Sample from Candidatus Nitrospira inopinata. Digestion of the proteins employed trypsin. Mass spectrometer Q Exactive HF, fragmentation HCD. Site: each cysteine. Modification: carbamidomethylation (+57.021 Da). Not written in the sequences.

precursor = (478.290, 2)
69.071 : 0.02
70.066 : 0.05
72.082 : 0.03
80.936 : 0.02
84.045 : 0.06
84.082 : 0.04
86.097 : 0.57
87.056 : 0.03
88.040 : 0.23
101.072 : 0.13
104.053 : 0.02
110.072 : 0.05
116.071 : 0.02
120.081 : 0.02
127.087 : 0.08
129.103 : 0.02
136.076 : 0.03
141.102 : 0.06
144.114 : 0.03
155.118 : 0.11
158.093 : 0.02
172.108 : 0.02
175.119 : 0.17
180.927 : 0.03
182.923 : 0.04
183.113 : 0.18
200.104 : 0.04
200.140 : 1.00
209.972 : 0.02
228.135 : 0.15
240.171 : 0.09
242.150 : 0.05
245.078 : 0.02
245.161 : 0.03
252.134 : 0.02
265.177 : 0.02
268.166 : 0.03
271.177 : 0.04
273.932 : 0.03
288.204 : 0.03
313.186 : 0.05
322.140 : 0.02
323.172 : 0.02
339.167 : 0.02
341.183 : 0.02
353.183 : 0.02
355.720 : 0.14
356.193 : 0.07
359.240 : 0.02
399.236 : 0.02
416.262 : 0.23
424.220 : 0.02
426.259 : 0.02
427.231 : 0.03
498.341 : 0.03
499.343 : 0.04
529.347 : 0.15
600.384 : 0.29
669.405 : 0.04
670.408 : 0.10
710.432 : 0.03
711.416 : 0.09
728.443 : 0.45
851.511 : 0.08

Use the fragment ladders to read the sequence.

Since the precursor at m/z 478.290 has charge 2+, its neutral mass is 954.565 Da.

y series, C-terminal end first, starting from the mass of water plus a proton (19.018):
y1 175.119: +156.101 = R
y2 288.204: +113.085 = L/I
y3 359.240: +71.036 = A
y4 416.262: +57.022 = G
y5 529.347: +113.085 = L/I
y6 600.384: +71.037 = A
y7 728.443: +128.059 = Q
The gap from the last y ion to the whole peptide (MH+) is 227.13, which corresponds to perhaps A + R, or L/I + N, or Q + V (order unknown)

Here is the b series, read from the N-terminus and starting from a proton (1.007):
b2 228.135: +227.128 = perhaps A + R, or L/I + N, or Q + V (order unknown)
b3 356.193: +128.058 = Q
b4 427.231: +71.038 = A

The steps fix [227.128]QALGALR, where a mass stands for residues that they leave open. L is written for L/I.

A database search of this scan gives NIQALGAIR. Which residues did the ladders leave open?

NI weighs 227.127, for the gap of 227.128.
Peptide mass: 954.561 Da (calculated).

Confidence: 0.99
Ion assignments: 84.045 (Q-NH3 immonium), 86.097 (L/I immonium), 87.056 (a1), 101.072 (Q immonium), 158.093 (y1-NH3), 172.108 (int. QA-CO), 175.119 (y1), 200.104 (int. QA), 200.140 (a2), 228.135 (b2), 242.150 (int. IQ), 265.177 (y5++), 271.177 (y2-NH3), 288.204 (y2), 313.186 (int. IQA), 339.167 (b3-NH3), 356.193 (b3), 359.240 (y3), 399.236 (y4-NH3), 416.262 (y4), 427.231 (b4), 529.347 (y5), 600.384 (y6), 711.416 (y7-NH3), 728.443 (y7)